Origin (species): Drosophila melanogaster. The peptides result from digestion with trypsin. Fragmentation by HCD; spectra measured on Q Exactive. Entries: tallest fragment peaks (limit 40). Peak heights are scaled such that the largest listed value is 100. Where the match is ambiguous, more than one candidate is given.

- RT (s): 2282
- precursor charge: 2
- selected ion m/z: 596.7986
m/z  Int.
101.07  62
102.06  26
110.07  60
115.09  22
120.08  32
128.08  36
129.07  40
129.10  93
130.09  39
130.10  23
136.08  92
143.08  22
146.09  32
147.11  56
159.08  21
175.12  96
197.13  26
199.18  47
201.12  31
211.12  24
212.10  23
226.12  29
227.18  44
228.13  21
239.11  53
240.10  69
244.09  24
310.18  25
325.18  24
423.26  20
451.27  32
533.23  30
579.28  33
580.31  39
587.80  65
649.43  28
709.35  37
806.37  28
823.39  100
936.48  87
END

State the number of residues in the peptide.
A total of 9 residues.

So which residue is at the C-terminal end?
The residue is arginine (R).

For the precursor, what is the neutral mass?
1191.583 Da, i.e. (m/z − 1.00728) × 2.

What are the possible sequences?
QQINEEYLR
Estimated probability: 99%
Could also be: none close

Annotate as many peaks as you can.
101.07 a1, 102.06 imm(E), 136.08 imm(Y), 175.12 y1, 228.13 int(IN), 239.11 b2-H2O, 240.10 b2-NH3, 244.09 int(NE), 451.27 y3, 580.31 y4, 587.80 p-H2O 2+, 709.35 y5, 806.37 y6-NH3, 823.39 y6, 936.48 y7

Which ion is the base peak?
The ion y6 accounts for m/z 823.39: the last 6 residues (NEEYLR), charge 1+.

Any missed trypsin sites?
Missed cleavages: none.

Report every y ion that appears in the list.
y1, y3, y4, y5, y6 and y7.

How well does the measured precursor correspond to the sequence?
Calculated m/z 596.8015 implies an error of -4.8 ppm.